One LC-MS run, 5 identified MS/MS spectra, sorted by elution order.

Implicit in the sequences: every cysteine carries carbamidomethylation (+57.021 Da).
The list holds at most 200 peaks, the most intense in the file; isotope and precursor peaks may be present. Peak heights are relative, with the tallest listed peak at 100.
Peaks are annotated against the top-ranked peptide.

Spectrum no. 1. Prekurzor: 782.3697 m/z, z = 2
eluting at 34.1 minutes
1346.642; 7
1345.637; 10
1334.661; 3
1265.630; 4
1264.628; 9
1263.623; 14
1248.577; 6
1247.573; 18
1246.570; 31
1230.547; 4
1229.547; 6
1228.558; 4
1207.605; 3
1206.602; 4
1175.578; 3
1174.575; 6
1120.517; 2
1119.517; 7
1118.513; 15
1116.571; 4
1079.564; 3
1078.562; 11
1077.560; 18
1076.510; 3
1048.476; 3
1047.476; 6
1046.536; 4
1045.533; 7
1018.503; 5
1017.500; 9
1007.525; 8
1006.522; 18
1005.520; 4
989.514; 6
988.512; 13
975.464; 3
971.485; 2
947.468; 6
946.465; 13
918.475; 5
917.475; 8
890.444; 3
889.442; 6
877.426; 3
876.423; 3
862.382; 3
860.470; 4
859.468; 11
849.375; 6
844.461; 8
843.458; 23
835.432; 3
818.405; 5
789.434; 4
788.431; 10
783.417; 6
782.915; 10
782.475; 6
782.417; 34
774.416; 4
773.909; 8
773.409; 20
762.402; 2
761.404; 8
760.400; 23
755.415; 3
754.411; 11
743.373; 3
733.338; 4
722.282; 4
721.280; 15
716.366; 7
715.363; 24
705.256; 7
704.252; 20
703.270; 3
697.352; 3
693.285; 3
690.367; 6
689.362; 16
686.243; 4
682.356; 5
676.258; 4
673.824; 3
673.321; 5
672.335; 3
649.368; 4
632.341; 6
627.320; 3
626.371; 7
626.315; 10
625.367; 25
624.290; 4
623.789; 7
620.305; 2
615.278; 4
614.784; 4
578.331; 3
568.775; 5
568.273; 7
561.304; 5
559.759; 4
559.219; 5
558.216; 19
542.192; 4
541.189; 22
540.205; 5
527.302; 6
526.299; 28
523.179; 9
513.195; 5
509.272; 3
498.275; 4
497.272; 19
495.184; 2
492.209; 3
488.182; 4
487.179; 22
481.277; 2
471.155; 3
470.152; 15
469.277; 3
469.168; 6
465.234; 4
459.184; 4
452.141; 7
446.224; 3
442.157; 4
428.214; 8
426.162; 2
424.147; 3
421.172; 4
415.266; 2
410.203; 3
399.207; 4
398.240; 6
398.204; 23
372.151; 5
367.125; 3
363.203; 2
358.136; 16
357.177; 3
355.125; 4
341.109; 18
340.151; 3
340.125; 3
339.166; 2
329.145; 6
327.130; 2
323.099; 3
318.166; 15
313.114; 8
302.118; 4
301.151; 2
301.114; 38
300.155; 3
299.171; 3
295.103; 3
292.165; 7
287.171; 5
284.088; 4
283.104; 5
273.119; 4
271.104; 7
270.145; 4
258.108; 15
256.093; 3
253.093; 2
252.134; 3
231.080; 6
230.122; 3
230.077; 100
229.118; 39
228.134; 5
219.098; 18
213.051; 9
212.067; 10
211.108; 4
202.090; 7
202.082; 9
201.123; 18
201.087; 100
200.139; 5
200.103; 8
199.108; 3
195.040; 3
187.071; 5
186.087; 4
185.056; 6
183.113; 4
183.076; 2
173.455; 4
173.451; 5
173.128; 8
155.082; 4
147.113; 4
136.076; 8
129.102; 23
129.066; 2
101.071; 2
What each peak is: 201.087 = y2-H2O, 230.077 = b2, 229.118 = int VE, 301.114 = b3, 1246.570 = b12, 715.363 = y7, 398.204 = int PTAQ, 843.458 = y8, 541.189 = b6-NH3, 487.179 = b5, 704.252 = b7-NH3, 558.216 = b6, 497.272 = int PTAQV, 1077.560 = y10, 201.123 = int VE-CO, 1247.573 = b12 13C, 219.098 = y2, 1006.522 = y9, 341.109 = b4-NH3, 358.136 = b4, 318.166 = y3, 470.152 = b5-NH3, 258.108 = int AGE, 721.280 = b7, 1118.513 = b11, 1263.623 = y12, 988.512 = y9-H2O, 1078.562 = y10 13C, 626.315 = int PTAQVE, 1345.637 = b13, 212.067 = b2-H2O, 1264.628 = y12 13C, 213.051 = b2-NH3, 202.082 = a2, 200.103 = int AQ, 136.076 = immonium Y, 844.461 = y8 13C, 1007.525 = y9 13C, 428.214 = y4-H2O, 716.366 = y7 13C, 202.090 = y2-H2O 13C, 1119.517 = b11 13C, 292.165 = int YK, 623.789 = b12^2+, 1346.642 = b13 13C, 705.256 = b7-NH3 13C, 329.145 = int AGEA, 1248.577 = b12 13C2, 1229.547 = b12-NH3, 231.080 = b2 13C, 989.514 = y9-H2O 13C, 469.168 = b5-H2O, 398.240 = int KPTA, 1047.476 = b10, 849.375 = b8, 283.104 = b3-H2O, 200.139 = int QV-CO, 540.205 = b6-H2O, 228.134 = int QV, 372.151 = int NAGE, 187.071 = int GE, 559.219 = b6 13C, 673.321 = b13^2+, 615.278 = b12-NH3^2+, 722.282 = b7 13C, 302.118 = b3 13C, 624.290 = b12^2+ 13C, 284.088 = b3-NH3, 1206.602 = y11, 488.182 = b5 13C, 542.192 = b6-NH3 13C, 459.184 = a5, 273.119 = a3, 1228.558 = b12-H2O, 270.145 = int PTA, 399.207 = int PTAQ 13C, 559.759 = b11^2+, 1230.547 = b12-NH3 13C, 614.784 = b12-H2O^2+, 211.108 = int VE-H2O, 186.087 = int NA, 498.275 = int PTAQV 13C, 1265.630 = y12 13C2, 421.172 = int GEAY, 703.270 = b7-H2O, 299.171 = int AQV, 357.177 = int QVE, 627.320 = int PTAQVE 13C, 1048.476 = b10 13C, 230.122 = int VE 13C, 673.824 = b13^2+ 13C, 446.224 = y4, 199.108 = int PT, 1334.661 = y13, 300.155 = y3-H2O, 252.134 = int PTA-H2O, 1079.564 = y10 13C2, 471.155 = b5-NH3 13C, 697.352 = y7-H2O, 340.125 = b4-H2O, 693.285 = a7, 1207.605 = y11 13C, 1120.517 = b11 13C2, 339.166 = int QVE-H2O, 363.203 = int AYK, 129.066 = int AG, 101.071 = immonium Q, 301.151 = int TAQ
Top candidate: DNAGEAYKPTAQVEA
ID confidence: very strong
Also possible: none close
Formula: C66H102N18O26
Matched intensity: 66%
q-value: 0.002

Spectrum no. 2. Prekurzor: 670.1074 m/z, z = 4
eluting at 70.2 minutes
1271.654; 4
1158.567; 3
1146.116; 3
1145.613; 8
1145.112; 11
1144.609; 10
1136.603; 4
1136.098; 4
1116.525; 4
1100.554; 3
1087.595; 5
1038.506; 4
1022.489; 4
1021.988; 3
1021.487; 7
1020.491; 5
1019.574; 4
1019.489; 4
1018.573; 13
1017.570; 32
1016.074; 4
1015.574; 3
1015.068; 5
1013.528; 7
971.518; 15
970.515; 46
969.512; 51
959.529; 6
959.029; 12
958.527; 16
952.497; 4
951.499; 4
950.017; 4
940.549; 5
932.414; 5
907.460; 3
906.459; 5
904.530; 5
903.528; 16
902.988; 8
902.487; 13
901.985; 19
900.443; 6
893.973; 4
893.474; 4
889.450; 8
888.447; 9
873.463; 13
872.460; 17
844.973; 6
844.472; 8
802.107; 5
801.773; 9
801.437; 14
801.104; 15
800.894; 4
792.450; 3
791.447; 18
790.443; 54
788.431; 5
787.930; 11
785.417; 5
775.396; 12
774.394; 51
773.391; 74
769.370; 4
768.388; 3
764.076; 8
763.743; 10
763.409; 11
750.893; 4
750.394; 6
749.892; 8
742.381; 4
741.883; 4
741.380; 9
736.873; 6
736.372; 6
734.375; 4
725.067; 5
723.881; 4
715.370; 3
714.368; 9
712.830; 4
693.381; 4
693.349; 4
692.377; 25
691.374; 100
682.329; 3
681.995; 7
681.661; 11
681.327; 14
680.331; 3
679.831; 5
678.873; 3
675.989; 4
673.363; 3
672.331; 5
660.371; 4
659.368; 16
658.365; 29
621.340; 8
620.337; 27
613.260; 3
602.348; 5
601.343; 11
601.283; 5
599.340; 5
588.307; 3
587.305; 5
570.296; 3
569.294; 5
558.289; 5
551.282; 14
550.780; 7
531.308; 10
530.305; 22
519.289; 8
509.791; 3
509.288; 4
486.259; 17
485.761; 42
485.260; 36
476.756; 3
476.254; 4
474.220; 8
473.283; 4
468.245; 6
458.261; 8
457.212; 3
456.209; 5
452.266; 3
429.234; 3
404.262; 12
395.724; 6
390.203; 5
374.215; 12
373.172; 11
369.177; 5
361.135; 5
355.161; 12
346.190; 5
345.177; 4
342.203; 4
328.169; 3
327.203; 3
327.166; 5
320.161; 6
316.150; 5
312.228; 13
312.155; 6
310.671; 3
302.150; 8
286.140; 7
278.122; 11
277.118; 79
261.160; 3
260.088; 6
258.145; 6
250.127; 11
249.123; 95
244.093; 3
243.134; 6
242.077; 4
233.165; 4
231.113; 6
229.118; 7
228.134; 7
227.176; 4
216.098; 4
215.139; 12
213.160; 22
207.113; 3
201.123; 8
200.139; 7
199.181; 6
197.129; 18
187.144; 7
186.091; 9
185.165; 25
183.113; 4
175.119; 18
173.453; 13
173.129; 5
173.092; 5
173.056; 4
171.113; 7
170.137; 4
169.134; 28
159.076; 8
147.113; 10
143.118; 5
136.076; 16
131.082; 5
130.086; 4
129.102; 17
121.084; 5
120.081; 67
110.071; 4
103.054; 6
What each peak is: 691.374 = y6, 249.123 = a2, 277.118 = b2, 120.081 = immonium F, 790.443 = y7, 1017.570 = y9, 620.337 = y5, 692.377 = y6 13C, 185.165 = int LV-CO, 213.160 = int LV, 901.985 = y16^2+, 175.119 = y1, 791.447 = y7 13C, 958.527 = y17^2+, 903.528 = y8, 801.104 = y22^3+, 801.437 = y22^3+ 13C, 1018.573 = y9 13C, 902.487 = y16^2+ 13C, 215.139 = int EL-CO, 404.262 = y3, 959.029 = y17^2+ 13C, 1145.112 = y21^2+ 13C, 373.172 = int LN[+0.9840]GS, 787.930 = y14^2+, 763.409 = y21^3+, 250.127 = a2 13C, 278.122 = b2 13C, 1144.609 = y21^2+, 763.743 = y21^3+ 13C, 801.773 = y22^3+ 13C2, 201.123 = int SL, 764.076 = y21^3+ 13C2, 844.472 = y15^2+, 621.340 = y5 13C, 519.289 = y4, 902.988 = y16^2+ 13C2, 1145.613 = y21^2+ 13C2, 200.139 = int IN-CO, 286.140 = int LN[+0.9840]G, 228.134 = int IN, 171.113 = int VA, 229.118 = int LN[+0.9840], 844.973 = y15^2+ 13C, 959.529 = y17^2+ 13C2, 199.181 = int LI-CO, 395.724 = y7^2+, 258.145 = int GSL, 260.088 = int N[+0.9840]GS, 243.134 = int EL, 121.084 = immonium F 13C, 143.118 = int VA-CO, 173.092 = int AT, 346.190 = y6^2+, 802.107 = y22^3+ 13C3, 904.530 = y8 13C, 1015.068 = y18^2+, 788.431 = y14^2+ 13C, 390.203 = b3, 327.166 = int DTK-H2O, 173.129 = int SL-CO, 725.067 = y20^3+, 950.017 = y17-NH3^2+, 345.177 = int DTK, 693.381 = y6 13C2, 173.056 = int N[+0.9840]G, 893.973 = y16-NH3^2+ 13C, 242.077 = int N[+0.9840]GS-H2O, 183.113 = int SL-H2O, 1136.603 = y21-NH3^2+ 13C, 227.176 = int LI, 509.288 = y9^2+, 1019.574 = y9 13C2, 342.203 = int LID, 1136.098 = y21-NH3^2+, 723.881 = y13^2+, 1016.074 = y18^2+ 13C2, 893.474 = y16-NH3^2+, 310.671 = y5^2+, 792.450 = y7 13C2, 429.234 = int SLID, 509.791 = y9^2+ 13C, 452.266 = y8^2+, 327.203 = int NLV, 1015.574 = y18^2+ 13C, 1146.116 = y21^2+ 13C3, 673.363 = y6-H2O
Top candidate: FELN[+0.9840]GSLIDIKDNSINLVATDTKR
ID confidence: strong
Also possible: none close
Formula: C116H193N31O41
Matched intensity: 51%

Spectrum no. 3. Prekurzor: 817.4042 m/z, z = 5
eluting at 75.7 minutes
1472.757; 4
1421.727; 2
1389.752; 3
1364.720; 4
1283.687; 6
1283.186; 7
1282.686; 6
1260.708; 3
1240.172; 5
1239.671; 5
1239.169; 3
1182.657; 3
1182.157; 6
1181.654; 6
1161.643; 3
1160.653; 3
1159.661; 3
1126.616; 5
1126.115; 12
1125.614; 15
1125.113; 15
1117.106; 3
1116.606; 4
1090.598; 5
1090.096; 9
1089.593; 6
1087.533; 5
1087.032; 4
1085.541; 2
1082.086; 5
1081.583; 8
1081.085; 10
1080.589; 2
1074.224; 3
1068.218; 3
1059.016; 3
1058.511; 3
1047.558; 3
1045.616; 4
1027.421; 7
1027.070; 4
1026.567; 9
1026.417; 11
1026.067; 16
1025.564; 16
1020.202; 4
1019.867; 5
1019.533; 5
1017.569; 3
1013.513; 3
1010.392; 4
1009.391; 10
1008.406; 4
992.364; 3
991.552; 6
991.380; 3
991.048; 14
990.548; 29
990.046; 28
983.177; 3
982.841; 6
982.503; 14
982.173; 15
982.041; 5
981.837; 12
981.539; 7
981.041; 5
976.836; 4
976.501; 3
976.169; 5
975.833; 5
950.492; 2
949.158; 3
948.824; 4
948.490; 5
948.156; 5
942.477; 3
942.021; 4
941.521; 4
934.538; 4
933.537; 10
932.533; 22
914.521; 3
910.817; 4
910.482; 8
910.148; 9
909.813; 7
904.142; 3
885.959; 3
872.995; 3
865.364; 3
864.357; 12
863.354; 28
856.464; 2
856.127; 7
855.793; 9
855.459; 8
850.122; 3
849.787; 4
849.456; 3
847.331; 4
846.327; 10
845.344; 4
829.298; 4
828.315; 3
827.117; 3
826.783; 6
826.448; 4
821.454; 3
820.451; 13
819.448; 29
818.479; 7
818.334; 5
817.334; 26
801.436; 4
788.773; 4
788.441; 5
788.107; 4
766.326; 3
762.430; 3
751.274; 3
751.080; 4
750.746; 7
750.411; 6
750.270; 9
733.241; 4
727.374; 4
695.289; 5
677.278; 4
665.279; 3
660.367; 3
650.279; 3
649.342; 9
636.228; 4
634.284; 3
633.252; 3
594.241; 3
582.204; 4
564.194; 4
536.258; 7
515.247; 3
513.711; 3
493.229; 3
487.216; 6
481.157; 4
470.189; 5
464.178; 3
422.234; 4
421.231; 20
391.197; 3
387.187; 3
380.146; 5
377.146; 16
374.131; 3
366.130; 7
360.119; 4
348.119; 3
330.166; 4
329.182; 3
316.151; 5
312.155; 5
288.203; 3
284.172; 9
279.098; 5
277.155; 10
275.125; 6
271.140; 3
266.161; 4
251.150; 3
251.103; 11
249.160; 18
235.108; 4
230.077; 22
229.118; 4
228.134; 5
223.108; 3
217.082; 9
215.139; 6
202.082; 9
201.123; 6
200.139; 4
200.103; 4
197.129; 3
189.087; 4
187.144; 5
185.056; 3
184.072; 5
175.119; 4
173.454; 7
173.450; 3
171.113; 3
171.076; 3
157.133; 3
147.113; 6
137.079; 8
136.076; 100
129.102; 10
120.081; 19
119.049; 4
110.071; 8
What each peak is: 136.076 = immonium Y, 819.448 = y7, 990.548 = y17^2+ 13C, 990.046 = y17^2+, 863.354 = b8, 230.077 = b2, 932.533 = y8, 421.231 = y3, 120.081 = immonium F, 249.160 = int LY-CO, 377.146 = b3, 1026.067 = y18^2+ 13C, 1025.564 = y18^2+, 1125.113 = y20^2+, 982.173 = y26^3+ 13C, 1125.614 = y20^2+ 13C, 991.048 = y17^2+ 13C2, 982.503 = y26^3+ 13C2, 820.451 = y7 13C, 864.357 = b8 13C, 981.837 = y26^3+, 1126.115 = y20^2+ 13C2, 1026.417 = b9, 251.103 = int YS, 1081.085 = y19-NH3^2+, 846.327 = b8-NH3, 1009.391 = b9-NH3, 277.155 = int LY, 129.102 = y1-H2O, 933.537 = y8 13C, 217.082 = int TD, 649.342 = y5, 202.082 = a2, 1026.567 = y18^2+ 13C2, 1090.096 = y19^2+ 13C, 910.148 = y24^3+ 13C, 750.270 = b7, 855.793 = y23^3+ 13C, 284.172 = y2, 855.459 = y23^3+, 1081.583 = y19-NH3^2+ 13C, 910.482 = y24^3+ 13C2, 110.071 = immonium H, 137.079 = immonium Y 13C, 856.127 = y23^3+ 13C2, 366.130 = int DYS, 750.746 = y20^3+ 13C, 909.813 = y24^3+, 981.539 = y17-NH3^2+, 1027.421 = b9 13C, 1283.186 = y23^2+ 13C, 536.258 = y4, 1089.593 = y19^2+, 215.139 = int IT, 201.123 = int DL-CO, 147.113 = y1, 826.783 = y22^3+ 13C, 982.841 = y26^3+ 13C3, 1283.687 = y23^2+ 13C2, 1182.157 = y21^2+ 13C, 1282.686 = y23^2+, 991.552 = y17^2+ 13C3, 750.411 = y20^3+, 1181.654 = y21^2+, 275.125 = int HH, 279.098 = int DY, 1019.867 = y27^3+ 13C, 948.490 = y25^3+ 13C, 982.041 = y17-NH3^2+ 13C, 1240.172 = y22^2+ 13C2, 380.146 = int TDY, 1239.671 = y22^2+ 13C, 948.156 = y25^3+, 981.041 = y17-H2O^2+, 788.441 = y21^3+ 13C, 1082.086 = y19-NH3^2+ 13C2, 312.155 = int ITD-H2O, 187.144 = int IT-CO, 228.134 = int NL, 1019.533 = y27^3+, 1090.598 = y19^2+ 13C2, 316.151 = int SDL, 1126.616 = y20^2+ 13C3, 229.118 = int DL, 330.166 = int ITD, 942.021 = y16^2+ 13C, 845.344 = b8-H2O, 481.157 = int DYSD, 948.824 = y25^3+ 13C2, 1027.070 = y18^2+ 13C3, 266.161 = y2-H2O, 847.331 = b8-NH3 13C, 636.228 = b6, 189.087 = int TD-CO, 1008.406 = b9-H2O, 200.103 = int AQ, 1020.202 = y27^3+ 13C2, 801.436 = y7-H2O, 941.521 = y16^2+, 934.538 = y8 13C2, 422.234 = y3 13C, 1010.392 = b9-NH3 13C, 788.107 = y21^3+, 733.241 = b7-NH3, 1116.606 = y20-NH3^2+, 826.448 = y22^3+, 910.817 = y24^3+ 13C3, 1045.616 = y9, 751.080 = y20^3+ 13C2, 788.773 = y21^3+ 13C2, 200.139 = int NL-CO, 235.108 = int FS, 360.119 = b3-NH3, 1182.657 = y21^2+ 13C2, 762.430 = y6, 464.178 = b4, 374.131 = int SGDN, 348.119 = int DYS-H2O, 1260.708 = y11, 1117.106 = y20-NH3^2+ 13C, 660.367 = y17^3+, 1239.169 = y22^2+, 821.454 = y7 13C2, 387.187 = int SDLA, 1159.661 = y10, 1389.752 = y12, 872.995 = y15^2+, 171.113 = int LG, 914.521 = y8-H2O, 865.364 = b8 13C2, 493.229 = int YITD, 271.140 = int AQA, 827.117 = y22^3+ 13C2, 391.197 = int NLY, 197.129 = int IT-H2O, 949.158 = y25^3+ 13C3, 223.108 = int YS-CO, 329.182 = int TNI, 856.464 = y23^3+ 13C3, 1080.589 = y19-H2O^2+, 1421.727 = y25^2+
Top candidate: NDFSGDNLYITDYSDLAQAPHNLKETNILGIIDHHK isolated at M+1
ID confidence: very strong
Also possible: none close
Formula: C180H273N49O60
Matched intensity: 83%
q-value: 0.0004

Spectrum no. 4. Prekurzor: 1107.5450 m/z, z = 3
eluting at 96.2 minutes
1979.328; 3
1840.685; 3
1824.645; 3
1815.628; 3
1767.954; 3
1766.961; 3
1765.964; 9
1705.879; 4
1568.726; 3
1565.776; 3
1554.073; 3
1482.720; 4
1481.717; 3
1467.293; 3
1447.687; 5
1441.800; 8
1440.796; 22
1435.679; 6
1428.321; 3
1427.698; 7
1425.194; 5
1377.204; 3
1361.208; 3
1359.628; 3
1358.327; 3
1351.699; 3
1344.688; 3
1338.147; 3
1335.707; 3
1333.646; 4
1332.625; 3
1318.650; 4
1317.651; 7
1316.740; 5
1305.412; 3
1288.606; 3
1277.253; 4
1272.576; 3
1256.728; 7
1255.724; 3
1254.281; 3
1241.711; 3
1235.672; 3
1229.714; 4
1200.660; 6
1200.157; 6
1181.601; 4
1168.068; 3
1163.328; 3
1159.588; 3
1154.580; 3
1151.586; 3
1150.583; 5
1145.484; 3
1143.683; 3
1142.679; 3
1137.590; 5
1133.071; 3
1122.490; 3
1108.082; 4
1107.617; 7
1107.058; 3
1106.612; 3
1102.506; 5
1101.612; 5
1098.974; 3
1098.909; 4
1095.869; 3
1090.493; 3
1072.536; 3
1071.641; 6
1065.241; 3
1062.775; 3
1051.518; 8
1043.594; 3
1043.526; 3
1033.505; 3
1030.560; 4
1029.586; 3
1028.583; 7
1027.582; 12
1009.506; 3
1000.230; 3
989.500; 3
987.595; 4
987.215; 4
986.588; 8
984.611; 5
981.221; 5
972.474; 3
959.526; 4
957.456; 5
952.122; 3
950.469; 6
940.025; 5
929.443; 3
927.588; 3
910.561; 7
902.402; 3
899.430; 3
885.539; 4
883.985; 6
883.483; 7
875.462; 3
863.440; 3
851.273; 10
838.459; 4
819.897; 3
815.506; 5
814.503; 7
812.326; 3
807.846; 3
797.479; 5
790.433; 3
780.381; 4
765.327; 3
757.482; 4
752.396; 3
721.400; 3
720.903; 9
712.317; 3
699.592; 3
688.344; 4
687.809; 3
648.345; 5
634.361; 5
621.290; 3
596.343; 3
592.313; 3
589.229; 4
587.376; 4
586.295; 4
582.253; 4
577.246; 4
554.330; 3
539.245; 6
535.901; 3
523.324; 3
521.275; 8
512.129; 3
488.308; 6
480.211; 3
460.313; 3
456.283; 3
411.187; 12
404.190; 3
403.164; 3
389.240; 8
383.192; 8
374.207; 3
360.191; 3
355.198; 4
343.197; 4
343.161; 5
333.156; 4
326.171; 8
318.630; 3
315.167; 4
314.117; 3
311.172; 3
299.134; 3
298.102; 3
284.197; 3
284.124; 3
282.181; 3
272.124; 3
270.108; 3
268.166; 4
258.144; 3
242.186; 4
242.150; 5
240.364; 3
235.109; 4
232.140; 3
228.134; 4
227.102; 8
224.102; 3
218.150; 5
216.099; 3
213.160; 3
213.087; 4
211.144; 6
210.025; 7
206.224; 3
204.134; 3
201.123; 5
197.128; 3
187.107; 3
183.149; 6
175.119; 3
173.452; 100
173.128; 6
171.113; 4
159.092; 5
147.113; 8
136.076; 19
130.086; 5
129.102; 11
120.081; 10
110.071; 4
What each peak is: 136.076 = immonium Y, 129.102 = y1-H2O, 120.081 = immonium F, 147.113 = y1, 389.240 = y3, 910.561 = y9-NH3, 814.503 = y8, 488.308 = y4, 1071.641 = y11, 1316.740 = y14, 797.479 = y8-NH3, 815.506 = y8 13C, 984.611 = y10, 130.086 = y1-NH3, 1229.714 = y13, 757.482 = y7, 587.376 = y5, 589.229 = b6, 1142.679 = y12, 1143.683 = y12 13C, 927.588 = y9, 403.164 = b4, 258.144 = y2-H2O, 314.117 = b3-H2O
Top candidate: EAMADAKFDAAYEAESFGVSSASGIGGLVVIEK isolated at M+1
ID confidence: strong
Also possible: none close
Formula: C146H227N35O51S
Matched intensity: 14%
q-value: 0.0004

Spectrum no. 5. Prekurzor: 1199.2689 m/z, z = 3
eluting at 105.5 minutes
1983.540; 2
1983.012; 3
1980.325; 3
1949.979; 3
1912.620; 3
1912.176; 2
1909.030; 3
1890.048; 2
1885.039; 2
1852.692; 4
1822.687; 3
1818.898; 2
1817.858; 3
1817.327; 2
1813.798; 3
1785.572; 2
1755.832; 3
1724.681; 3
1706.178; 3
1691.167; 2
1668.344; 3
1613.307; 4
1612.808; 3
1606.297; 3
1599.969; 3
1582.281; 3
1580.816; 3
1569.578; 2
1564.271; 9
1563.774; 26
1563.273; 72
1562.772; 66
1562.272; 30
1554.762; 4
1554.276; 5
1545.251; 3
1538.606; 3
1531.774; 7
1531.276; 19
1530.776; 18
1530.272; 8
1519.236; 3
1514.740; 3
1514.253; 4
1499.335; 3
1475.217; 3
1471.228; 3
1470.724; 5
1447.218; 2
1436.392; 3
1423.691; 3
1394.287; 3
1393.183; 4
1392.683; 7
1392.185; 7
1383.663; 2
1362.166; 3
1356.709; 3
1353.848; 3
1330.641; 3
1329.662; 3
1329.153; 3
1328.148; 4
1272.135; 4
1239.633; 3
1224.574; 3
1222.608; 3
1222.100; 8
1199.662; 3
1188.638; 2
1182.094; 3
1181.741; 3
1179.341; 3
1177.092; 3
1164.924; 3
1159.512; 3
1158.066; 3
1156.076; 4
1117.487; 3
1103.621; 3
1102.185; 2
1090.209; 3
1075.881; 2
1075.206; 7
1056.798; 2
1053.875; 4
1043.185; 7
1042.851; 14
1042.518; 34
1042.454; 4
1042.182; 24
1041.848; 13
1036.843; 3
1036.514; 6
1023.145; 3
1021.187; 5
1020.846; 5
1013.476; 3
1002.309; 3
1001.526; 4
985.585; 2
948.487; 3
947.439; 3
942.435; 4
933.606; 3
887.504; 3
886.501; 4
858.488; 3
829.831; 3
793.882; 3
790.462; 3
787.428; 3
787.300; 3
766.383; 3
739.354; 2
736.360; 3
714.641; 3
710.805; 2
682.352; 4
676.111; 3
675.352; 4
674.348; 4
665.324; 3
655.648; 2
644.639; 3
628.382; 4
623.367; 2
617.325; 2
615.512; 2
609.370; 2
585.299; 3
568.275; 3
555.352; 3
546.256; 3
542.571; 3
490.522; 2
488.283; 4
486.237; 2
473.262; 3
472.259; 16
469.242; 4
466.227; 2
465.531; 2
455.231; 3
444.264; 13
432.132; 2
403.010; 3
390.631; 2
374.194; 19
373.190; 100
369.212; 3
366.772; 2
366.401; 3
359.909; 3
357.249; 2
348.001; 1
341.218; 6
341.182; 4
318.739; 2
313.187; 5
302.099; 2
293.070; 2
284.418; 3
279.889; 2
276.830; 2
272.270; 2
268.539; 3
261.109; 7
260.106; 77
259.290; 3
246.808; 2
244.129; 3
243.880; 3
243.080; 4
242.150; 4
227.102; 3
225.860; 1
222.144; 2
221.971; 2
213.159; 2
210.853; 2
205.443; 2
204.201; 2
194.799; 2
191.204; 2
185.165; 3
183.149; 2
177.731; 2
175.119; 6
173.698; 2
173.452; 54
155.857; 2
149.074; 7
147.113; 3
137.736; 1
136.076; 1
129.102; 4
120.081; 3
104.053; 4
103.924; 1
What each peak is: 373.190 = b3, 260.106 = b2, 1563.273 = y29^2+ 13C2, 1562.772 = y29^2+ 13C, 1562.272 = y29^2+, 1563.774 = y29^2+ 13C3, 1531.276 = y29-CH4SO^2+ 13C2, 374.194 = b3 13C, 1530.776 = y29-CH4SO^2+ 13C, 472.259 = b4, 444.264 = a4, 1530.272 = y29-CH4SO^2+, 261.109 = b2 13C, 1531.774 = y29-CH4SO^2+ 13C3, 1392.185 = y25^2+, 1392.683 = y25^2+ 13C, 341.218 = int QLV, 175.119 = y1, 1036.514 = b10-H2O, 1393.183 = y25^2+ 13C2, 674.348 = y6, 1001.526 = y9, 242.150 = int QL, 488.283 = y4, 341.182 = int VPSG, 469.242 = int PSGVQ, 1156.076 = y21^2+, 243.080 = b2-NH3, 1328.148 = y24^2+, 886.501 = y8, 104.053 = immonium M, 675.352 = y6 13C, 1668.344 = y31^2+, 244.129 = int KD, 1545.251 = b29-H2O^2+, 455.231 = b4-NH3, 887.504 = y8 13C, 787.428 = y7, 473.262 = b4 13C, 185.165 = int LV-CO, 1356.709 = y13-CH4SO, 1383.663 = y25-NH3^2+, 213.159 = int LV, 617.325 = y5, 136.076 = immonium Y
Top candidate: MQLVPSGVQNVMEAYLESVVSM[+15.9949]GKDVIGEELAR isolated at M+1
ID confidence: strong
Also possible: none close
Formula: C154H256N40O52S3
Matched intensity: 51%
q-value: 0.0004

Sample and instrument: The study covers Sulfurospirillum multivorans and Sulfurospirillum cavolei NBRC 109482. Conditions of this sample: material: cells; extract: crude extract, short SDS gel cleanup. Digestion of the proteins employed trypsin. Instrument: Orbitrap Fusion; fragmentation: HCD.